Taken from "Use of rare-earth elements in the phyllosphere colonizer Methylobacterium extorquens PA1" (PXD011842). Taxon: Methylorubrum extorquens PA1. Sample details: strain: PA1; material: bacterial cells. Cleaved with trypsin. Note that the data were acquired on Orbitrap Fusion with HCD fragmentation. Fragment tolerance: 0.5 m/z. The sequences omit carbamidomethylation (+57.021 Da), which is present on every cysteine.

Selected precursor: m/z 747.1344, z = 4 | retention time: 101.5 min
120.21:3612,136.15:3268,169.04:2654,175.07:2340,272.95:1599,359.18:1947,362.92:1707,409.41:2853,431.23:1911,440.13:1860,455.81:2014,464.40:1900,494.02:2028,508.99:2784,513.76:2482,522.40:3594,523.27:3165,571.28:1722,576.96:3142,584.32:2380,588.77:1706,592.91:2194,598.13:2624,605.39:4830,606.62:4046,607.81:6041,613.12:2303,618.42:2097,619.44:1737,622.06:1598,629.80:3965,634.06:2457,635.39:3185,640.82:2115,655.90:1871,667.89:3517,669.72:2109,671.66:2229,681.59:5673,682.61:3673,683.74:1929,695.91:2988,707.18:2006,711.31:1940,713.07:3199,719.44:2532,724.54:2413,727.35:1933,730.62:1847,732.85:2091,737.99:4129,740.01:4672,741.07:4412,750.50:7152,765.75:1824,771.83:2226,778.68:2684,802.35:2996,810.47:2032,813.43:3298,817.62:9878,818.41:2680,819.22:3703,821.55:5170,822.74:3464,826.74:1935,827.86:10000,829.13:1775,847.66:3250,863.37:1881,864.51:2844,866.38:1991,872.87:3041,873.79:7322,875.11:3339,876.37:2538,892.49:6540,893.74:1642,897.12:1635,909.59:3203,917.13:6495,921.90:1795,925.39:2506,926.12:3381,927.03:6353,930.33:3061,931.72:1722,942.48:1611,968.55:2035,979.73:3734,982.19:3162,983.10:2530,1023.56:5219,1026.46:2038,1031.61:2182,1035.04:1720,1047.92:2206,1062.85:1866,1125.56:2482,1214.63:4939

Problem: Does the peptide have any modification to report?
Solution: No.

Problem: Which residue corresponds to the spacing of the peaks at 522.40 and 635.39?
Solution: Gap of 112.99 observed, consistent with residue mass 113.08 for leucine or isoleucine (L/I).

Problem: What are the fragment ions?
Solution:
ion	m/z
y1 +R	175.07
y3 +AY	409.41
y4 +L	522.40
y5 +I	635.39
y6 +D	750.50
y7 +A	821.55
y8 +A	892.49
y9 +M	1023.56
b15^2	827.86
b18^2 +PVL	982.19
b19^2 +M	1047.92
y5-NH3 or y11^2	618.42
imm. Y	136.15
y7 M+1	822.74

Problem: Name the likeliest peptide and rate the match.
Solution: AGKDRENASIGLYDYPVLMAADILAYR
Confidence in the match: 99%